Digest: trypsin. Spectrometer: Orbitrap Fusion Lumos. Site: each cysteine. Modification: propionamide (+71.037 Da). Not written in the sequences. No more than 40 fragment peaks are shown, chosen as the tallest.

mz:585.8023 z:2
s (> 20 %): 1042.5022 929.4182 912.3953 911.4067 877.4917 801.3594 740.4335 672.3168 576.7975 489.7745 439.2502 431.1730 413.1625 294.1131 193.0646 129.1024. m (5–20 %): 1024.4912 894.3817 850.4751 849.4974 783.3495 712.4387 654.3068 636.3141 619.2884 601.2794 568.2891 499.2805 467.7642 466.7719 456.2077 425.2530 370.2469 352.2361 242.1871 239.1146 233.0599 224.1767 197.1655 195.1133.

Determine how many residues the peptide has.
It has 10 residues.

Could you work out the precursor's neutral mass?
M = (m/z − 1.00728) × 2 = 1169.590 Da.

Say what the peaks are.
* 193.06 = y1 +C
* 294.11 = y2 +T
* 431.17 = y3 +H
* 601.28 = y5 +GI
* 672.32 = y6 +A
* 801.36 = y7 +E
* 929.42 = y8 +Q
* 1042.50 = y9 +L
* 242.19 = b2 +KL
* 370.25 = b3 +Q
* 740.43 = b7
* 877.49 = b8 +H
* 439.25 = b8²⁺
* 489.77 = b9²⁺ +T
* 413.16 = y3-H2O
* 654.31 = y6-H2O
* 783.35 = y7-H2O
* 911.41 = y8-H2O
* 912.40 = y8-NH3
* 456.21 = y8-H2O²⁺
* 1024.49 = y9-H2O
* 224.18 = b2-H2O
* 352.24 = b3-H2O
* 712.44 = a7
* 849.50 = a8
* 576.80 = parent-H2O²⁺
* 239.11 = int HT

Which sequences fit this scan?
KLQEAGIHTC
Match probability: 99%